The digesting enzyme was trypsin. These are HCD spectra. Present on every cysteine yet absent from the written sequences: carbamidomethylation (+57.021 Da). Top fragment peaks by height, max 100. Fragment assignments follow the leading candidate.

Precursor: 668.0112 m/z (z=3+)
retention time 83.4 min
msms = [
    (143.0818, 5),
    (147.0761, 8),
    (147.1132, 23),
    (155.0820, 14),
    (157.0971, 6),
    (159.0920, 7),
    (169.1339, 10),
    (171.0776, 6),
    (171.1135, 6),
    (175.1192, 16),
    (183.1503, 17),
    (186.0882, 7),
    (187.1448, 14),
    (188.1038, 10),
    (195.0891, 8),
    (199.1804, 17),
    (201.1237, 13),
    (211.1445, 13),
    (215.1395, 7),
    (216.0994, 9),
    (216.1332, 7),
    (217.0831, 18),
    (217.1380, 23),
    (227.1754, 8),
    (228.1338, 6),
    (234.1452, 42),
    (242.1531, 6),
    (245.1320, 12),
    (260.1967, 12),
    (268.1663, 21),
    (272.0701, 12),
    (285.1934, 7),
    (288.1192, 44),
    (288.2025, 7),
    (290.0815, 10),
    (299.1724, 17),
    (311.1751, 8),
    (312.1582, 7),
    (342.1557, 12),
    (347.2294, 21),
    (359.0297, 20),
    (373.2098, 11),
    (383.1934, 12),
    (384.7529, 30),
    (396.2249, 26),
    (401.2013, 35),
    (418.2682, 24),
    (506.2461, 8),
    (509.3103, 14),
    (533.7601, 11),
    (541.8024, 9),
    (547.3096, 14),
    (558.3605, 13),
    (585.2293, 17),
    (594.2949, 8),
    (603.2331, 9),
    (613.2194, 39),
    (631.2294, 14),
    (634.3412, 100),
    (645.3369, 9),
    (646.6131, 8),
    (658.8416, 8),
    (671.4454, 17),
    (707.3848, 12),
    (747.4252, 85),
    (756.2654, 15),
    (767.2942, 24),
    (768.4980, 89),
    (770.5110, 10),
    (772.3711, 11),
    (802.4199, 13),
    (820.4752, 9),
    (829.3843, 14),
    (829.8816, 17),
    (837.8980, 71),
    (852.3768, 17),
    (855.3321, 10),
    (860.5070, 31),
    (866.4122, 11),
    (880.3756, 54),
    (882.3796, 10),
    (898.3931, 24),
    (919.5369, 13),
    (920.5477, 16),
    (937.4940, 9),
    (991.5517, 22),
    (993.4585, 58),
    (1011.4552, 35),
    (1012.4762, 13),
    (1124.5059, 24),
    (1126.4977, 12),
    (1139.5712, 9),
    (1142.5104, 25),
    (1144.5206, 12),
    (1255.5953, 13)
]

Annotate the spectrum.
147.1132: y1 +K, 234.1452: y2 +S, 347.2294: y3 +I, 418.2682: y4 +A, 547.3096: y5 +E, 634.3412: y6 +S, 747.4252: y7 +I, 860.5070: y8 +L, 991.5517: y9 +M, 290.0815: b2 +EC, 631.2294: b5 +FGH, 898.3931: b8 +PGL, 506.2461: b9++ +L, 1142.5104: b10 +M, 1255.5953: b11 +L, 216.1332: y2-H2O, 201.1237: y4-NH3++, 272.0701: b2-H2O, 613.2194: b5-H2O, 767.2942: b7-H2O, 880.3756: b8-H2O, 993.4585: b9-H2O, 1124.5059: b10-H2O, 603.2331: a5, 155.0820: internal PG, 171.1135: internal GL, 195.0891: internal GH, 199.1804: internal LL-CO, 217.0831: internal SE, 217.1380: internal LM-CO, 227.1754: internal LL, 245.1320: internal LM, 268.1663: internal PGL, 288.1192: internal SEA, 342.1557: internal FGH, 401.2013: internal ISEA

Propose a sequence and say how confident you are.
ECFGHPGLLMLISEAISK
Confidence: high, 99%
Probable second peptide in the scan: NTIQHILVHMENEDILPLGQILK (4+), giving 216.0994: b2, 260.1967: y2, 558.3605: y5, 671.4454: y6, 707.3848: b6, 768.4980: y7, 919.5369: b8